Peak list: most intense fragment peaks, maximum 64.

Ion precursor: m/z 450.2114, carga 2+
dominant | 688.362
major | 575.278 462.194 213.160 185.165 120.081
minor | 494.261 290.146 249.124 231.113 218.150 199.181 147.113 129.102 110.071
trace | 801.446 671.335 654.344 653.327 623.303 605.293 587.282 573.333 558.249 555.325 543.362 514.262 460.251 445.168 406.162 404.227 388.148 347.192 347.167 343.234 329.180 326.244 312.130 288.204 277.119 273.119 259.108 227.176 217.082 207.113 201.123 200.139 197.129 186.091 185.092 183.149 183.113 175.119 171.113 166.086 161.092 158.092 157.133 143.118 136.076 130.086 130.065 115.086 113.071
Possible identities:
- EFEFEAK (99%)
Formula: C42H58N8O14
Theoretical neutral mass: 898.4072 Da
Share of listed intensity explained: 26%
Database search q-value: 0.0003
Annotation: 147.113 y1, 218.150 y2, 347.192 y3, 494.261 y4, 623.303 y5, 277.119 b2, 406.162 b3, 129.102 y1-H2O, 130.086 y1-NH3, 200.139 y2-H2O, 201.123 y2-NH3, 329.180 y3-H2O, 605.293 y5-H2O, 259.108 b2-H2O, 388.148 b3-H2O, 249.124 a2, 120.081 imm(F)

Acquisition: Proteolytic enzyme: trypsin. Instrument: Orbitrap Exploris 480 (fragmentation by HCD).